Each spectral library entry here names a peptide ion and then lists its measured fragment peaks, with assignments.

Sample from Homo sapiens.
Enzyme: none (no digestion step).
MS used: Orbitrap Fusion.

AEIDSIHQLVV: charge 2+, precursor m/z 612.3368
peak 102.055 I=158 <immonium E>
peak 110.071 I=191 <immonium H>
peak 118.086 I=130 <y1+>
peak 120.081 I=132
peak 129.102 I=136
peak 136.076 I=32
peak 155.082 I=164
peak 155.092 I=28
peak 159.092 I=52
peak 166.086 I=110
peak 173.092 I=799 <a2+>
peak 173.442 I=236
peak 201.087 I=926 <b2+>
peak 201.124 I=45
peak 215.139 I=40
peak 217.155 I=127 <y2+>
peak 229.118 I=28
peak 231.098 I=36
peak 239.096 I=49
peak 242.149 I=28
peak 259.093 I=43
peak 266.124 I=242
peak 294.059 I=30
peak 298.141 I=32
peak 299.062 I=73
peak 301.058 I=38
peak 338.183 I=76 <internal-SIH>
peak 344.144 I=30
peak 347.680 I=28
peak 355.069 I=178
peak 361.197 I=57
peak 379.209 I=178 <internal-IHQ>
peak 390.224 I=142
peak 396.235 I=43
peak 407.202 I=39
peak 417.035 I=32
peak 420.993 I=38
peak 433.219 I=93
peak 438.717 I=28 <b8-H2O++>
peak 450.284 I=35
peak 453.208 I=165 <internal-DSIH>
peak 466.241 I=115 <internal-SIHQ>
peak 470.236 I=55
peak 478.276 I=51 <internal-HQLV>
peak 484.289 I=115
peak 490.269 I=65
peak 498.221 I=35 <b5-H2O+>
peak 498.282 I=47
peak 511.329 I=27
peak 515.308 I=181
peak 516.230 I=33 <b5+>
peak 525.837 I=29
peak 527.291 I=28
peak 538.301 I=57
peak 543.305 I=34
peak 551.331 I=163
peak 566.293 I=191
peak 576.056 I=31
peak 579.326 I=129
peak 581.268 I=452
peak 583.321 I=89
peak 584.332 I=161
peak 595.300 I=180
peak 595.357 I=107 <y5+>
peak 650.399 I=38
peak 666.360 I=144
peak 672.574 I=32
peak 676.343 I=73
peak 677.326 I=43
peak 678.393 I=65
peak 694.353 I=999
peak 711.377 I=50
peak 713.127 I=236
peak 737.409 I=161
peak 738.375 I=35 <a7+>
peak 739.448 I=79
peak 766.374 I=233 <b7+>
peak 779.443 I=154
peak 783.403 I=213
peak 784.976 I=36
peak 789.425 I=58
peak 793.423 I=190
peak 805.389 I=112
peak 807.436 I=424
peak 823.398 I=38
peak 865.426 I=56
peak 866.442 I=49 <a8+>
peak 876.416 I=64 <b8-H2O+>
peak 876.948 I=37
peak 877.041 I=50
peak 878.514 I=39
peak 894.432 I=790 <b8+>
peak 906.505 I=201
peak 910.505 I=59 <y8+>
peak 918.469 I=102
peak 979.479 I=277
peak 989.497 I=71 <b9-H2O+>
peak 1007.517 I=492 <b9+>
peak 1023.579 I=44 <y9+>
peak 1106.599 I=48
Conf.: near certain

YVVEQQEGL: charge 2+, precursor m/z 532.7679
peak 100.474 I=22
peak 101.071 I=154 <immonium Q>
peak 102.055 I=227 <immonium E>
peak 110.071 I=67
peak 113.146 I=24
peak 120.081 I=165
peak 124.358 I=28
peak 129.066 I=33
peak 129.102 I=379
peak 130.051 I=28
peak 130.086 I=42
peak 132.102 I=765 <y1+>
peak 132.107 I=22
peak 134.767 I=30
peak 136.076 I=999 <immonium Y>
peak 143.118 I=487
peak 147.113 I=63
peak 148.143 I=37
peak 151.576 I=30
peak 159.077 I=70
peak 159.113 I=44
peak 169.061 I=70
peak 171.113 I=75 <y2-H2O+>
peak 173.129 I=60
peak 173.446 I=190
peak 182.082 I=41
peak 187.072 I=239
peak 188.885 I=35
peak 189.123 I=533 <y2+>
peak 192.260 I=42
peak 195.077 I=75
peak 197.130 I=59
peak 197.462 I=43
peak 201.124 I=56
peak 206.356 I=41
peak 209.037 I=42
peak 213.087 I=85
peak 215.139 I=75
peak 217.083 I=244
peak 226.120 I=95
peak 229.118 I=280
peak 235.144 I=999 <a2+>
peak 239.114 I=87
peak 240.098 I=520
peak 241.082 I=102
peak 243.135 I=72
peak 245.078 I=69
peak 254.151 I=45
peak 257.126 I=141
peak 258.109 I=195
peak 263.139 I=632 <b2+>
peak 288.120 I=64
peak 292.130 I=60
peak 298.104 I=88
peak 308.608 I=48
peak 316.770 I=67
peak 316.832 I=80
peak 318.149 I=55
peak 329.523 I=59
peak 351.130 I=59
peak 352.115 I=56
peak 357.178 I=91 <internal-VEQ>
peak 362.210 I=211 <b3+>
peak 368.157 I=143 <internal-EQQ-H2O>
peak 369.143 I=200
peak 374.174 I=46
peak 386.168 I=79 <internal-EQQ>
peak 387.547 I=53
peak 409.743 I=53
peak 426.163 I=81
peak 428.216 I=108 <y4-H2O+>
peak 445.245 I=51
peak 473.242 I=59 <b4-H2O+>
peak 486.180 I=53
peak 491.252 I=92 <b4+>
peak 496.793 I=64
peak 508.280 I=64
peak 556.275 I=77 <y5-H2O+>
peak 577.309 I=509
peak 599.245 I=141
peak 619.312 I=97 <b5+>
peak 626.437 I=80
peak 648.303 I=86
peak 691.356 I=73
peak 747.364 I=72 <b6+>
peak 819.433 I=136
peak 830.454 I=77
peak 879.976 I=106
peak 880.110 I=98
peak 880.205 I=96
peak 964.380 I=478
Conf.: near certain

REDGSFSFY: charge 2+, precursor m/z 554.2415
peak 110.071 I=70
peak 119.049 I=23
peak 120.066 I=14
peak 120.081 I=999 <immonium F>
peak 129.102 I=96
peak 132.102 I=16
peak 136.076 I=432 <immonium Y>
peak 147.045 I=25
peak 159.114 I=16
peak 165.055 I=241
peak 173.092 I=13
peak 173.441 I=74
peak 182.082 I=291 <y1+>
peak 189.088 I=13
peak 189.103 I=15
peak 203.103 I=23
peak 205.101 I=13
peak 207.113 I=136 <internal-SF-CO>
peak 209.105 I=10
peak 211.547 I=10
peak 217.097 I=20 <internal-SF-H2O>
peak 229.120 I=11
peak 230.078 I=10
peak 231.098 I=37
peak 233.166 I=19
peak 235.109 I=65 <internal-SF>
peak 239.151 I=13
peak 240.135 I=12
peak 241.082 I=12
peak 259.123 I=15
peak 281.149 I=12
peak 285.332 I=12
peak 301.481 I=11
peak 316.247 I=13
peak 316.691 I=19
peak 316.715 I=23
peak 316.736 I=17
peak 316.754 I=17
peak 319.142 I=23
peak 329.151 I=101 <y2+>
peak 381.165 I=22 <b7-H2O++>
peak 401.179 I=165 <b3+>
peak 412.680 I=14
peak 421.617 I=23
peak 421.656 I=21
peak 421.691 I=16
peak 432.334 I=13
peak 439.540 I=15
peak 440.703 I=19
peak 458.201 I=56 <b4+>
peak 461.209 I=24
peak 470.262 I=17
peak 481.253 I=23
peak 500.213 I=23
peak 517.237 I=33 <a5+>
peak 527.225 I=80 <b5-H2O+>
peak 545.232 I=231 <b5+>
peak 550.250 I=16
peak 582.364 I=24
peak 601.332 I=15
peak 621.337 I=27
peak 639.252 I=26
peak 640.239 I=35
peak 647.283 I=38
peak 651.587 I=18
peak 664.306 I=219 <a6+>
peak 692.300 I=266 <b6+>
peak 716.302 I=22
peak 721.331 I=17
peak 733.329 I=54
peak 734.312 I=120
peak 735.351 I=29
peak 744.297 I=61
peak 749.325 I=68
peak 749.396 I=22
peak 751.339 I=496 <a7+>
peak 756.421 I=38
peak 761.323 I=850 <b7-H2O+>
peak 779.333 I=559 <b7+>
peak 787.303 I=25
peak 799.463 I=82
peak 827.459 I=73
peak 863.441 I=68
peak 879.550 I=22
peak 879.688 I=36
peak 879.797 I=37
peak 880.393 I=119
peak 881.381 I=118
peak 891.394 I=24
peak 896.398 I=24
peak 898.407 I=912 <a8+>
peak 926.398 I=241 <b8+>
Conf.: near certain

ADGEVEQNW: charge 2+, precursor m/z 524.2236
peak 101.070 I=65 <immonium Q>
peak 102.055 I=118 <immonium E>
peak 110.071 I=24
peak 120.081 I=86
peak 129.066 I=34
peak 129.102 I=155
peak 132.081 I=34
peak 136.076 I=53
peak 141.066 I=252
peak 146.060 I=73
peak 147.113 I=24
peak 155.081 I=30
peak 159.077 I=228 <a2+>
peak 159.092 I=571 <immonium W>
peak 170.045 I=48
peak 173.056 I=59
peak 173.092 I=61
peak 173.129 I=135
peak 173.439 I=48
peak 173.448 I=27
peak 183.113 I=30
peak 187.072 I=563 <b2+>
peak 198.088 I=29
peak 201.087 I=50
peak 201.124 I=90
peak 205.098 I=288 <y1+>
peak 226.083 I=70 <b3-H2O+>
peak 229.119 I=158
peak 240.098 I=187
peak 240.135 I=27
peak 241.082 I=47
peak 243.109 I=52
peak 244.093 I=266 <b3+>
peak 248.161 I=26
peak 256.093 I=25
peak 256.108 I=30
peak 258.109 I=59
peak 258.144 I=23
peak 259.123 I=168
peak 260.103 I=24
peak 273.136 I=24
peak 274.119 I=31
peak 284.088 I=54 <internal-DGE-H2O>
peak 284.104 I=133
peak 286.140 I=150 <internal-GEV>
peak 298.140 I=29
peak 301.130 I=30 <y2-H2O+>
peak 302.098 I=190 <internal-DGE>
peak 302.114 I=212 <y2-NH3+>
peak 309.120 I=81
peak 312.083 I=32
peak 319.140 I=130 <y2+>
peak 327.130 I=152
peak 337.114 I=32
peak 337.152 I=24
peak 345.141 I=128 <a4+>
peak 354.142 I=93
peak 355.125 I=312 <b4-H2O+>
peak 355.162 I=27
peak 357.178 I=55 <internal-VEQ>
peak 365.146 I=25
peak 367.140 I=55
peak 373.136 I=265 <b4+>
peak 375.134 I=999
peak 383.157 I=25
peak 395.136 I=130
peak 401.168 I=77 <internal-DGEV>
peak 409.172 I=24
peak 412.163 I=95
peak 413.145 I=73
peak 423.199 I=67
peak 426.200 I=33
peak 427.184 I=29
peak 429.189 I=113 <y3-H2O+>
peak 430.172 I=41 <y3-NH3+>
peak 444.210 I=69 <a5+>
peak 444.281 I=40
peak 454.193 I=72 <b5-H2O+>
peak 465.778 I=55
peak 472.205 I=103 <b5+>
peak 474.786 I=74
peak 484.168 I=23
peak 496.183 I=31
peak 506.166 I=116
peak 513.207 I=24
peak 541.204 I=44
peak 559.216 I=72 <y4-NH3+>
peak 569.167 I=198
peak 601.247 I=39 <b6+>
peak 614.295 I=29
peak 634.368 I=23
peak 640.268 I=23
peak 658.282 I=105 <y5-NH3+>
peak 675.927 I=25
peak 730.471 I=66
peak 762.460 I=54
peak 774.461 I=102
peak 802.460 I=41
peak 844.347 I=24 <y7-NH3+>
peak 880.095 I=32
Conf.: near certain

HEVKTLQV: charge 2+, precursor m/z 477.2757
peak 101.070 I=98 <immonium Q>
peak 102.055 I=32 <immonium E>
peak 110.071 I=999 <immonium H>
peak 118.086 I=63 <y1+>
peak 120.081 I=27
peak 129.103 I=327
peak 129.641 I=12
peak 136.076 I=32
peak 138.067 I=14
peak 144.410 I=12
peak 147.076 I=36
peak 152.217 I=12
peak 167.118 I=21
peak 169.134 I=35
peak 173.092 I=28
peak 173.437 I=38
peak 173.447 I=76
peak 176.082 I=29
peak 183.113 I=199
peak 186.124 I=13
peak 187.145 I=145 <internal-TL-CO>
peak 189.117 I=15
peak 194.093 I=20
peak 194.129 I=22
peak 195.113 I=201
peak 197.129 I=15 <internal-TL-H2O>
peak 201.087 I=36
peak 207.926 I=16
peak 212.139 I=38
peak 215.139 I=79 <internal-TL>
peak 218.507 I=14
peak 221.104 I=54
peak 228.134 I=381 <y2-H2O+>
peak 228.171 I=29 <internal-VK>
peak 229.119 I=271 <y2-NH3+>
peak 239.114 I=288 <a2+>
peak 242.151 I=38 <internal-LQ>
peak 246.145 I=63 <y2+>
peak 249.098 I=183 <b2-H2O+>
peak 267.109 I=767 <b2+>
peak 267.145 I=151
peak 267.182 I=20
peak 280.153 I=38
peak 289.159 I=54 <b5-H2O++>
peak 293.198 I=40
peak 298.163 I=18 <b5++>
peak 303.155 I=30
peak 304.183 I=39
peak 315.163 I=35
peak 315.186 I=45
peak 320.290 I=18
peak 330.156 I=22
peak 331.704 I=37
peak 340.708 I=140
peak 343.200 I=19 <internal-TLQ>
peak 344.184 I=21
peak 344.674 I=79
peak 345.700 I=77 <b6-H2O++>
peak 348.167 I=446 <b3-H2O+>
peak 353.187 I=30
peak 353.679 I=106
peak 354.706 I=79 <b6++>
peak 363.219 I=64
peak 366.177 I=468 <b3+>
peak 383.204 I=200
peak 396.225 I=26
peak 410.223 I=32 <b7-NH3++>
peak 414.309 I=26
peak 419.618 I=31
peak 422.241 I=139
peak 427.742 I=116
peak 440.251 I=75
peak 445.761 I=26
peak 450.236 I=24
peak 454.270 I=32
peak 458.261 I=51 <internal-EVKT>
peak 494.273 I=122 <b4+>
peak 524.352 I=25
peak 535.326 I=25
peak 543.353 I=30
peak 553.337 I=72
peak 559.299 I=210
peak 560.283 I=31
peak 571.345 I=37 <y5-NH3+>
peak 577.309 I=92 <b5-H2O+>
peak 588.371 I=97 <y5+>
peak 595.324 I=99 <b5+>
peak 605.307 I=335
peak 661.333 I=96
peak 680.410 I=52 <a6+>
peak 687.440 I=105 <y6+>
peak 688.342 I=380
peak 690.395 I=91 <b6-H2O+>
peak 706.352 I=190
peak 708.407 I=84 <b6+>
peak 816.480 I=53 <y7+>
peak 869.140 I=30
peak 875.397 I=53
peak 875.519 I=63
peak 935.666 I=33
Conf.: near certain